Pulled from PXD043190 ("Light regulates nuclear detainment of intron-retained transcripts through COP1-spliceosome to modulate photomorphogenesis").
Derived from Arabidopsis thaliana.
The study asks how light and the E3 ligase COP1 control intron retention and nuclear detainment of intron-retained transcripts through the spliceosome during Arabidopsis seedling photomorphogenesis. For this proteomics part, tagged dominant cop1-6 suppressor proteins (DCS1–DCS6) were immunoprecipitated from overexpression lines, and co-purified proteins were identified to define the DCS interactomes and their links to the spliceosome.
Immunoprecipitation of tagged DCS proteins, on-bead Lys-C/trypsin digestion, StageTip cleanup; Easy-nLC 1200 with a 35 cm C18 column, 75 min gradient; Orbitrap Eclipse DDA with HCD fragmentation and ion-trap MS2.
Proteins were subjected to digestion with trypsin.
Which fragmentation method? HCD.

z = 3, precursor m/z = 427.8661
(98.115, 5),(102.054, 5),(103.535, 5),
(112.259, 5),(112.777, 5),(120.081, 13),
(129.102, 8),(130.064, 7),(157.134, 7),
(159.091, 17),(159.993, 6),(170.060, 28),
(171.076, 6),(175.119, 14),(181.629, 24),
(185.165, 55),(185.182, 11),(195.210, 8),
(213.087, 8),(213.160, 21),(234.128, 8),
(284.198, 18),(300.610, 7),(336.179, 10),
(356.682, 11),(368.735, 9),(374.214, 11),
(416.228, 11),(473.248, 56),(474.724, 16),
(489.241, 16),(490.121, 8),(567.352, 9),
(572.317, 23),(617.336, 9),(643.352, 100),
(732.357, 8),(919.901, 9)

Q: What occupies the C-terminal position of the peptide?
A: The residue is arginine (R).

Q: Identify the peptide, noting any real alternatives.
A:
1. WFSEDKDQAR: firm, 99%

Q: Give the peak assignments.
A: 102.05 is imm. E, 120.08 is imm. F, 159.09 is imm. W, 175.12 is y_1, 374.21 is y_3, 474.72 is y_8++, 489.24 is y_4, 617.34 is y_5, 732.36 is y_6